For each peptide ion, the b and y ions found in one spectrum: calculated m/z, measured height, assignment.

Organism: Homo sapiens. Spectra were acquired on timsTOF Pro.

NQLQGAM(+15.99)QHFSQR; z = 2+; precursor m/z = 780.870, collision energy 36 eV
243.109 <0.785>[b_2] 303.178 <1.000>[y_2] 356.193 <0.810>[b_3] 390.210 <0.456>[y_3] 484.251 <0.924>[b_4]
537.278 <0.456>[y_4] 541.273 <0.279>[b_5] 674.337 <0.532>[y_5] 759.345 <0.506>[b_7] 802.395 <0.127>[y_6]
949.431 <0.139>[y_7] 1020.468 <0.380>[y_8] 1024.463 <0.633>[b_9] 1077.489 <0.266>[y_9] 1205.548 <0.392>[y_10]
1386.622 <0.519>[b_12]

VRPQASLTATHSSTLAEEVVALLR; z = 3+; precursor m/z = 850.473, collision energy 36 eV
256.177 <0.681>[b_2] 513.291 <0.793>[b_10(2+)] 581.820 <0.405>[b_11(2+)] 625.336 <1.000>[b_12(2+)] 668.852 <0.750>[b_13(2+)]
719.376 <0.595>[b_14(2+)] 775.918 <0.543>[b_15(2+)] 848.965 <0.526>[y_16(2+)] 928.546 <0.198>[y_8] 999.583 <0.241>[y_9]
1025.574 <0.336>[b_10] 1112.667 <0.259>[y_10] 1300.747 <0.190>[y_12] 1387.779 <0.371>[y_13]

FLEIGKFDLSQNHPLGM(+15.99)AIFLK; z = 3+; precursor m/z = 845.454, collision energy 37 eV
260.197 <0.414>[y_2] 261.160 <0.840>[b_2] 390.202 <1.000>[b_3] 407.265 <0.556>[y_3] 503.286 <0.276>[b_4]
503.294 <0.267>[y_9(2+)] 520.349 <0.112>[y_4] 532.295 <0.259>[b_9(2+)] 560.308 <0.409>[b_5] 571.823 <0.142>[y_10(2+)]
591.386 <0.181>[y_5] 628.845 <0.254>[y_11(2+)] 688.403 <0.194>[b_6] 696.862 <0.246>[b_12(2+)] 736.390 <0.207>[y_13(2+)]
738.422 <0.129>[y_6] 765.391 <0.453>[b_13(2+)] 792.932 <0.220>[y_14(2+)] 795.443 <0.418>[y_7] 813.917 <0.155>[b_14(2+)]
835.471 <0.134>[b_7] 850.445 <0.392>[y_15(2+)] 870.459 <0.172>[b_15(2+)] 898.970 <0.220>[b_16(2+)] 908.527 <0.164>[y_8]
923.980 <0.207>[y_16(2+)] 950.498 <0.392>[b_8] 972.488 <0.267>[b_17(2+)] 988.027 <0.297>[y_17(2+)] 1005.580 <0.427>[y_9]
1008.006 <0.250>[b_18(2+)] 1016.538 <0.720>[y_18(2+)] 1063.582 <0.228>[b_9] 1064.548 <0.259>[b_19(2+)] 1073.080 <0.052>[y_19(2+)]
1137.601 <0.142>[y_20(2+)] 1138.083 <0.267>[b_20(2+)] 1142.639 <0.103>[y_10] 1150.614 <0.190>[b_10] 1194.625 <0.241>[b_21(2+)]
1392.716 <0.185>[b_12]

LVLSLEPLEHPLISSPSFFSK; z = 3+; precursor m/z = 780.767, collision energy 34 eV
213.160 <0.788>[b_2] 381.213 <0.358>[y_3] 413.276 <0.467>[b_4] 526.360 <0.474>[b_5] 605.329 <0.219>[y_11(2+)]
655.403 <0.336>[b_6] 712.366 <0.372>[y_6] 738.380 <0.693>[y_13(2+)] 794.922 <0.394>[y_14(2+)] 799.398 <0.168>[y_7]
843.448 <0.956>[y_15(2+)] 886.430 <0.234>[y_8] 907.970 <0.839>[y_16(2+)] 964.512 <0.416>[y_17(2+)] 999.515 <0.467>[y_9]
1008.028 <0.467>[y_18(2+)] 1064.570 <1.000>[y_19(2+)]

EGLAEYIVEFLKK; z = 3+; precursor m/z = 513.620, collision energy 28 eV
275.208 <0.963>[y_2] 388.292 <0.542>[y_3] 438.781 <0.908>[y_7(2+)] 520.313 <0.239>[y_8(2+)] 535.360 <0.248>[y_4]
584.834 <0.569>[y_9(2+)] 620.353 <0.110>[y_10(2+)] 663.298 <0.303>[b_6] 664.403 <1.000>[y_5] 763.471 <0.486>[y_6]
776.383 <0.734>[b_7] 876.555 <0.642>[y_7] 1039.619 <0.422>[y_8]

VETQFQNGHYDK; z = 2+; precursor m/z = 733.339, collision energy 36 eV
229.118 <0.604>[b_2] 262.140 <0.233>[y_2] 330.166 <0.651>[b_3] 425.203 <0.651>[y_3] 458.225 <0.291>[b_4]
562.262 <0.570>[y_4] 605.293 <0.453>[b_5] 619.283 <1.000>[y_5] 733.326 <0.872>[y_6] 733.352 <0.918>[b_6]
861.385 <0.930>[y_7] 1008.453 <0.744>[y_8] 1041.475 <0.233>[b_9] 1136.512 <0.128>[y_9] 1204.538 <0.128>[b_10]
1237.560 <0.477>[y_10]

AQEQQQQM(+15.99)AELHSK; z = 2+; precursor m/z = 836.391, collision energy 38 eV
371.204 <0.670>[y_3] 457.204 <0.600>[b_4] 484.288 <0.835>[y_4] 585.263 <0.600>[b_5] 684.367 <0.612>[y_6]
713.321 <1.000>[b_6] 831.403 <0.588>[y_7] 841.380 <0.753>[b_7] 959.461 <0.529>[y_8] 988.415 <0.282>[b_8]
1059.452 <0.435>[b_9] 1087.520 <0.318>[y_9] 1215.579 <0.259>[y_10] 1301.579 <0.635>[b_11]

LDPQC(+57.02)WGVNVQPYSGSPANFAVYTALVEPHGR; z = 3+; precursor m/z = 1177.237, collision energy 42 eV
369.199 <0.406>[y_3] 454.230 <0.545>[b_4] 466.252 <0.713>[y_4] 490.270 <0.812>[y_9(2+)] 571.801 <0.653>[y_10(2+)]
595.295 <0.653>[y_5] 614.260 <0.574>[b_5] 621.336 <0.673>[y_11(2+)] 656.854 <0.248>[y_12(2+)] 694.363 <0.693>[y_6]
800.340 <0.515>[b_6] 807.447 <0.317>[y_7] 857.361 <0.119>[b_7] 878.484 <0.416>[y_8] 943.481 <0.515>[y_18(2+)]
956.429 <0.099>[b_8] 979.532 <0.228>[y_9] 986.997 <0.466>[y_19(2+)] 1117.055 <0.257>[y_21(2+)] 1142.595 <0.426>[y_10]
1169.541 <0.752>[b_10] 1181.085 <0.445>[y_22(2+)] 1230.619 <0.406>[y_23(2+)] 1241.664 <0.515>[y_11] 1287.640 <0.614>[y_24(2+)]
1297.599 <0.436>[b_11] 1312.701 <0.208>[y_12] 1365.685 <1.000>[y_26(2+)] 1459.769 <0.099>[y_13] 1538.740 <0.525>[y_28(2+)]
1557.715 <0.238>[b_13]

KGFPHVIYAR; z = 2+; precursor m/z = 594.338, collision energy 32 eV
333.192 <1.000>[b_3] 409.219 <0.372>[y_3] 522.303 <0.609>[y_4] 567.304 <0.154>[b_5] 621.372 <0.885>[y_5]
666.372 <0.391>[b_6] 758.431 <0.404>[y_6] 779.456 <0.090>[b_7] 855.484 <0.904>[y_7] 942.520 <0.282>[b_8]
1002.552 <0.199>[y_8] 1059.573 <0.154>[y_9]

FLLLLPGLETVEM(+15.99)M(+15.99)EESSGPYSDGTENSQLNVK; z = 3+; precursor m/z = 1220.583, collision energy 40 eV
360.224 <0.441>[y_3] 374.244 <0.373>[b_3] 473.308 <0.382>[y_4] 487.328 <0.843>[b_4] 600.412 <0.784>[b_5]
776.368 <0.804>[y_14(2+)] 802.442 <0.539>[y_7] 804.879 <0.412>[y_15(2+)] 891.911 <0.559>[y_17(2+)] 1089.553 <0.127>[y_10]
1167.989 <0.108>[y_21(2+)] 1232.510 <0.716>[y_22(2+)] 1325.771 <1.000>[b_12] 1332.568 <0.373>[y_24(2+)] 1530.668 <0.235>[y_28(2+)]

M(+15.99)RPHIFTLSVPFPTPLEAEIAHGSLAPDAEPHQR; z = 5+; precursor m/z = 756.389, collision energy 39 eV
399.708 <0.472>[b_6(2+)] 440.236 <0.225>[y_3] 450.231 <0.466>[b_7(2+)] 475.228 <0.517>[y_8(2+)] 506.773 <0.472>[b_8(2+)]
510.746 <0.332>[y_9(2+)] 537.289 <0.478>[y_4] 538.255 <0.506>[b_4] 550.289 <1.000>[b_9(2+)] 599.824 <0.455>[b_10(2+)]
651.340 <0.197>[b_5] 666.332 <0.376>[y_5] 707.845 <0.455>[y_13(2+)] 737.369 <0.146>[y_6] 852.396 <0.225>[y_7]
899.945 <0.247>[y_17(2+)] 949.449 <0.236>[y_8] 1020.486 <0.236>[y_9] 1069.535 <0.854>[y_20(2+)] 1099.572 <0.129>[b_9]
1120.059 <0.067>[y_21(2+)] 1133.570 <0.259>[y_10] 1168.585 <0.534>[y_22(2+)] 1414.682 <0.146>[y_13]

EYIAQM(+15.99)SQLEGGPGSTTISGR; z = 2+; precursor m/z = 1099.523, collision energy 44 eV
232.140 <0.306>[y_2] 319.172 <0.906>[y_3] 406.197 <0.706>[b_3] 432.257 <0.776>[y_4] 533.304 <0.412>[y_5]
605.293 <0.847>[b_5] 634.352 <0.518>[y_6] 721.384 <0.612>[y_7] 752.328 <0.165>[b_6] 778.405 <0.482>[y_8]
839.360 <1.000>[b_7] 875.458 <0.577>[y_9] 932.480 <0.565>[y_10] 967.419 <0.541>[b_8] 989.501 <0.529>[y_11]
1080.503 <0.129>[b_9] 1118.544 <0.459>[y_12] 1209.546 <0.353>[b_10] 1266.567 <0.494>[b_11] 1323.589 <0.153>[b_12]
1359.686 <0.553>[y_14] 1446.718 <0.141>[y_15] 1477.663 <0.294>[b_14] 1593.754 <0.388>[y_16]

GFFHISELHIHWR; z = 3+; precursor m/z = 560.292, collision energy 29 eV
345.174 <0.513>[b_6(2+)] 374.704 <0.644>[y_5(2+)] 431.246 <0.783>[y_6(2+)] 489.224 <0.557>[b_4] 495.767 <0.574>[y_7(2+)]
498.257 <0.539>[y_3] 534.767 <0.756>[b_9(2+)] 539.283 <0.557>[y_8(2+)] 595.825 <0.469>[y_9(2+)] 611.341 <1.000>[y_4]
664.355 <1.000>[y_10(2+)] 689.341 <0.356>[b_6] 748.400 <0.557>[y_5] 818.383 <0.574>[b_7] 861.484 <0.348>[y_6]
931.467 <0.348>[b_8] 1068.526 <0.252>[b_9] 1077.559 <0.409>[y_8] 1190.643 <0.374>[y_9]